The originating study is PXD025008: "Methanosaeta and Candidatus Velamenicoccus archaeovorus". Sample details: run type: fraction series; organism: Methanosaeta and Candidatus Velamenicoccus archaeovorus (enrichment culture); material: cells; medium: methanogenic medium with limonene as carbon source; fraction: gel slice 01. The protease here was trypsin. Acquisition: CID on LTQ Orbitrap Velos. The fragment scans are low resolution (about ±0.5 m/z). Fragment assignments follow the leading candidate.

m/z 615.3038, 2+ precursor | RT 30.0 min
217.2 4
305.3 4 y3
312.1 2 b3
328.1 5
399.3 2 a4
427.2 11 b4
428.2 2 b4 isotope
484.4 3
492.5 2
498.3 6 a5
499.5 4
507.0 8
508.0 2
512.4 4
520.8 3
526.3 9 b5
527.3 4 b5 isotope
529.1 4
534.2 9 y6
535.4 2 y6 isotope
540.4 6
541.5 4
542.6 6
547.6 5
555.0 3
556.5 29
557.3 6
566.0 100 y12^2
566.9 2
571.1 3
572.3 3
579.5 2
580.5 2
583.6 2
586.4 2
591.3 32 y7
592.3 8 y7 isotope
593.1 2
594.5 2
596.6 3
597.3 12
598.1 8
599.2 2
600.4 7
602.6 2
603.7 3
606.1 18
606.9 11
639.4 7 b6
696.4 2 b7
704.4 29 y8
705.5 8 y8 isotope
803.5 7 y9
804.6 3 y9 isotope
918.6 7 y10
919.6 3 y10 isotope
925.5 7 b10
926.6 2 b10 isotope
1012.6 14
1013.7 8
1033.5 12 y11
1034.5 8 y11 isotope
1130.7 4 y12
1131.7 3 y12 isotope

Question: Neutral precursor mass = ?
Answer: It comes to 1228.593 Da, via (m/z − 1.00728) × 2.

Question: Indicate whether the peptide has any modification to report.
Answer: No, nothing to report.

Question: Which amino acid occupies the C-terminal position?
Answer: Lysine [K].

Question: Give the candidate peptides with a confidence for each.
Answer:
1. VPDDVLGGGDGTK - 99%

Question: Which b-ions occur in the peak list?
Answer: b3, b4, b5, b6, b7 and b10.

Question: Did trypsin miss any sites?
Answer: No, none.

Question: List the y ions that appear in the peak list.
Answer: y3, y6, y7, y8, y9, y10, y11 and y12.